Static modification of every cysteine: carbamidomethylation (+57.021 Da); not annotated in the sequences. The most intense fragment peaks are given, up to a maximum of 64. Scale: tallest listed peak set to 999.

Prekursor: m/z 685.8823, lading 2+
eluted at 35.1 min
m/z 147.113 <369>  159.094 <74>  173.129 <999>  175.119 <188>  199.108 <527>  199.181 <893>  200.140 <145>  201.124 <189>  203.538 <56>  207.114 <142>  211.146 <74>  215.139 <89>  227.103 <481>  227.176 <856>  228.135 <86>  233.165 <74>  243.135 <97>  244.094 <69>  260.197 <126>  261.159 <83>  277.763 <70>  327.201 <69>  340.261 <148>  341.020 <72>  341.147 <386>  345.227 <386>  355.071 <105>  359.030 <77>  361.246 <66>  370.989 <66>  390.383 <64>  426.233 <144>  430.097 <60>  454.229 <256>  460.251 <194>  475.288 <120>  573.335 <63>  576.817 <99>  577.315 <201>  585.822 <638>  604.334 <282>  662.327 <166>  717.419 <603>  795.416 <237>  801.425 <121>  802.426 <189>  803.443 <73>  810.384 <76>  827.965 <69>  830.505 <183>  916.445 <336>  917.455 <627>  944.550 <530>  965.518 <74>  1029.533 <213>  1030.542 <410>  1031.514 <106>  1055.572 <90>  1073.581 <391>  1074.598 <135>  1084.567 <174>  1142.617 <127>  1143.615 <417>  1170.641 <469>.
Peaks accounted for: 147.11 y(1), 260.20 y(2), 361.25 y(3), 475.29 y(4), 604.33 y(5), 717.42 y(6), 830.51 y(7), 944.55 y(8), 1073.58 y(9), 1170.64 y(10), 585.82 y(10)²⁺, 201.12 b(2), 1055.57 y(9)-H2O, 576.82 y(10)-H2O²⁺, 577.32 y(10)-NH3²⁺, 173.13 a(2), 341.15 internal-PEN, 454.23 internal-LPEN
Peptide call: SLPENILENTLK
Confidence: 99%
Mods: none
Formula: C60H103N15O21
Monoisotopic mass: 1369.7453 Da
Backbone bonds with an ion: 10 of 11
Measured neutral mass: 1369.750 Da
Specificity: one end was not made by the enzyme

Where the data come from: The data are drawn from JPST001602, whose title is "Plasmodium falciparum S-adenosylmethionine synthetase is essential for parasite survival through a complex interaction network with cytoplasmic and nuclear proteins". Recorded for this sample: organism: Plasmodium falciparum; strain: NF54; extract: streptavidin pull-down of biotinylated proteins; method: nanoLC-MS/MS Orbitrap Exploris 480 DDA positive mode. Protease: trypsin. Fragmentation | HCD.